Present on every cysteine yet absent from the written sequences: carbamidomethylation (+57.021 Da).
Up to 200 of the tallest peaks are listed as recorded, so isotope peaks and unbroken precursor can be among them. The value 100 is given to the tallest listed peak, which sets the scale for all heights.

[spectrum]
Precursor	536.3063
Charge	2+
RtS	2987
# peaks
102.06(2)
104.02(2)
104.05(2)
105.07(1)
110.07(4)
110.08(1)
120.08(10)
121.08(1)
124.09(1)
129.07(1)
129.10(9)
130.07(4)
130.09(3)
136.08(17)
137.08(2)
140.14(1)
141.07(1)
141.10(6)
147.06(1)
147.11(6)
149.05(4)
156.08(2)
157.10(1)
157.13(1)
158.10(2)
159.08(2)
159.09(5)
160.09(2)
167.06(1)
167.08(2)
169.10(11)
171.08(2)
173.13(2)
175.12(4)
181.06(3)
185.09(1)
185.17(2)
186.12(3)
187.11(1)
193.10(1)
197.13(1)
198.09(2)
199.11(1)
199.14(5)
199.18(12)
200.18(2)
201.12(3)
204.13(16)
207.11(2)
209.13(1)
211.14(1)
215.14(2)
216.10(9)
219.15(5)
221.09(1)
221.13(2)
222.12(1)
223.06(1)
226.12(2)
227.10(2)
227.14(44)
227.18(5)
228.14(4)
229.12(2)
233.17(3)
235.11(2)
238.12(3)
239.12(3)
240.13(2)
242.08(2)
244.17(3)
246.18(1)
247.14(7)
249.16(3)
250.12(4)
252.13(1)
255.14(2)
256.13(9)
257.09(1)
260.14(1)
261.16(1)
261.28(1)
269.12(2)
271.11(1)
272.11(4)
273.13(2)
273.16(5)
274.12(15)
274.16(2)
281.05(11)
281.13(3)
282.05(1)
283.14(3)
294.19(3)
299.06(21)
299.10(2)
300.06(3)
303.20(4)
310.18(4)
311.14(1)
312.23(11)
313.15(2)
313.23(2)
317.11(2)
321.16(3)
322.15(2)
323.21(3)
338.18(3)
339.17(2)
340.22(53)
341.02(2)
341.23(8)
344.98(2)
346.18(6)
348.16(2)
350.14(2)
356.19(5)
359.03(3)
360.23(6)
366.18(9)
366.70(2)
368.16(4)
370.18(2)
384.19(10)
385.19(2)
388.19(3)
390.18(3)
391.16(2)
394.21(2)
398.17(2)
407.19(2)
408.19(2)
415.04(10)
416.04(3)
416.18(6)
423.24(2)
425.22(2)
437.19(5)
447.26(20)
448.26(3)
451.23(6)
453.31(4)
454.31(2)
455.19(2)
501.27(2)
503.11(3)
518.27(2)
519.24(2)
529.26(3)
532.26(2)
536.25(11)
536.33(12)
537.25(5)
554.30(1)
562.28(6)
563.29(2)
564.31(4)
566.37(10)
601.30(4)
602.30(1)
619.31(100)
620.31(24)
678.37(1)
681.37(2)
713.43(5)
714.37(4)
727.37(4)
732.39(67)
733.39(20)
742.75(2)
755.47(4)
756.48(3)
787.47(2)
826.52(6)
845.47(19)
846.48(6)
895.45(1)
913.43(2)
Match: [Formyl]-VVLIGDSGVGK (85%)
Mods: formylation on the N-terminus
Monoisotopic mass: 1070.5972 Da
Error: +0.8 ppm
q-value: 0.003
Neutral mass: 1070.598 Da
Fragment assignments: {"129.10": "y1-18", "130.09": "y1-17", "147.11": "y1", "157.10": "GV internal", "186.12": "y2-18", "187.11": "y2-17", "199.14": "a2", "199.18": "LI-28 internal", "200.18": "LI-28 internal+i", "204.13": "y2", "209.13": "b2-18", "227.14": "b2", "227.18": "LI internal", "228.14": "b2+i", "303.20": "y3", "312.23": "a3", "313.23": "a3+i", "317.11": "GDSG internal", "340.22": "b3", "341.23": "b3+i", "360.23": "y4", "366.70": "y8^2", "423.24": "y9^2", "447.26": "y5", "448.26": "y5+i", "453.31": "b4", "454.31": "b4+i", "562.28": "y6", "563.29": "y6+i", "601.30": "y7-18", "602.30": "y7-18+i", "619.31": "y7", "620.31": "y7+i", "714.37": "y8-18", "732.39": "y8", "733.39": "y8+i", "845.47": "y9", "846.48": "y9+i"}

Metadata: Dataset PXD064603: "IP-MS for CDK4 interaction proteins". Species of origin: Homo sapiens. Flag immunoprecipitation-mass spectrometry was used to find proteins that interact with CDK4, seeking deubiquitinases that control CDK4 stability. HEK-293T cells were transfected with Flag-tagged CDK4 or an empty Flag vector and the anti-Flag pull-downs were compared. The sample: strain: HEK-293T; material: cells; genotype: Flag empty vector; treatment: anti-Flag immunoprecipitation; time: 48 h after transfection; extract: Flag M2-agarose pull-down, SDS-PAGE. The sample was digested using trypsin. The measurements used Orbitrap Fusion Lumos as the mass spectrometer and HCD for fragmentation.